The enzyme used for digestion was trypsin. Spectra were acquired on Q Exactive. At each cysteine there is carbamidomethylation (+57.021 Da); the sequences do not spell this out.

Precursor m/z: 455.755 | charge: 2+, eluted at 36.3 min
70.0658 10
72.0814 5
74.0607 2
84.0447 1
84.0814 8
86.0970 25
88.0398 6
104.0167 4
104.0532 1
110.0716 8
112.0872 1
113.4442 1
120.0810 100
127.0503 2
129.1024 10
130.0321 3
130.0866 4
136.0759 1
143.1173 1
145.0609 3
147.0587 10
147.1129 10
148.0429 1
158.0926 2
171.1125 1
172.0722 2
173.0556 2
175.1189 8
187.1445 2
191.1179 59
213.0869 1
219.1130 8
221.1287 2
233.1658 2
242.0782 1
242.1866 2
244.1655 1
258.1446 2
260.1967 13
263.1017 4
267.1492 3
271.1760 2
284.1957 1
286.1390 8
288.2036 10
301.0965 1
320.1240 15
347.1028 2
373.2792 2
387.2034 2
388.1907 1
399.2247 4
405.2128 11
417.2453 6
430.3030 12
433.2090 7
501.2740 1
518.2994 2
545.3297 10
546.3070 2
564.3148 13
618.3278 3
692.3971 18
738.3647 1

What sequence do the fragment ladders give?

Precursor neutral mass is 909.495 Da (m/z 455.755, charge state 2+).

With water plus a proton (19.018) as the starting point, the y ladder from the C-terminus reads:
y1 147.1129: +128.0951 = K
y2 260.1967: +113.0838 = L/I
y3 373.2792: +113.0825 = L/I
y4 430.3030: +57.0238 = G
y5 545.3297: +115.0267 = D
y6 692.3971: +147.0674 = F
MH+ - last y ion: 218.11 = a gap that could be A + F

What the steps support is <gap 218.11>FDGLLK; they leave the rest open. Leu and Ile weigh the same, so both are written L.

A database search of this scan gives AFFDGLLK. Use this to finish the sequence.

AF weighs 218.106, for the gap of 218.11.
Calculated mass 909.496 Da; observed 909.495 Da.

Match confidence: very strong
Matched peaks: 120.0810 F immonium, 191.1179 a2, 86.0970 L/I immonium, 692.3971 y6, 320.1240 internal FDG, 260.1967 y2, 430.3030 y4, 147.1129 y1, 545.3297 y5, 129.1024 y1-18, 219.1130 b2, 84.0814 K-17 immonium, 286.1390 internal DGL, 433.2090 internal FDGL, 88.0398 D immonium, 130.0866 y1-17, 399.2247 internal DGLL, 263.1017 internal FD, 145.0609 internal DG-28, 242.1866 y2-18, 173.0556 internal DG, 373.2792 y3, 171.1125 internal GL, 284.1957 internal GLL, 143.1173 internal GL-28